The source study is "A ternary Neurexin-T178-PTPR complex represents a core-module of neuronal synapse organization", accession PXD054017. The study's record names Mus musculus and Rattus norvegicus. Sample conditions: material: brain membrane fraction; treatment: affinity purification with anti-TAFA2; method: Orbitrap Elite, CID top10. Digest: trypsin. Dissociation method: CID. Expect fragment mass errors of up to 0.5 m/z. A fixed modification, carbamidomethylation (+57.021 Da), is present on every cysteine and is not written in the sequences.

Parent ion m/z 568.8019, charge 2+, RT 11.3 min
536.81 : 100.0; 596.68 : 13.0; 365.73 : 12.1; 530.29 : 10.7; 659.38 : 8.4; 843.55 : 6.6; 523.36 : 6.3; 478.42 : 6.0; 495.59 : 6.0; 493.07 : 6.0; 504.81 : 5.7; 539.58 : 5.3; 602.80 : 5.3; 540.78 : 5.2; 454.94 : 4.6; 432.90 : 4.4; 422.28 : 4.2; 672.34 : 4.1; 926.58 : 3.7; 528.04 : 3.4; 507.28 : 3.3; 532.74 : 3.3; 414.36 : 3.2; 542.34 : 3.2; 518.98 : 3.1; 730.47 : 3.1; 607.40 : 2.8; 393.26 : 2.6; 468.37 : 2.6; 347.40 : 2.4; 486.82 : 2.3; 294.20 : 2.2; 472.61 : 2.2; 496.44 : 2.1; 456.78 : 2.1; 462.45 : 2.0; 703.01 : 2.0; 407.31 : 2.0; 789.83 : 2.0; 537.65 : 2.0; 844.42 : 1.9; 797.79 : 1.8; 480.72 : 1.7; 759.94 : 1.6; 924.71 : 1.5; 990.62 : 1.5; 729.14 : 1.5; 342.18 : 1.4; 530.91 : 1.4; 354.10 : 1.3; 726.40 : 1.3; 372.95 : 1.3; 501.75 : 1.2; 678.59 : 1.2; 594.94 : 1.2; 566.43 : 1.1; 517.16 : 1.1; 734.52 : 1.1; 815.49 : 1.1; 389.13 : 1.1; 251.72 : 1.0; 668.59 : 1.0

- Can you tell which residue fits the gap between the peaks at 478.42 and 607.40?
  It works out to 128.98, which fits glutamate (E) (residue mass 129.04).

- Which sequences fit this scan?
  1. HRVHEALM[+15.9949]K: 99%

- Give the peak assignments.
  365.73,b6++
530.29,b4
659.38,b5
478.42,y4
730.47,b6
607.40,y5
393.26,b3

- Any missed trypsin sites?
  The number of missed sites is 1: after R2.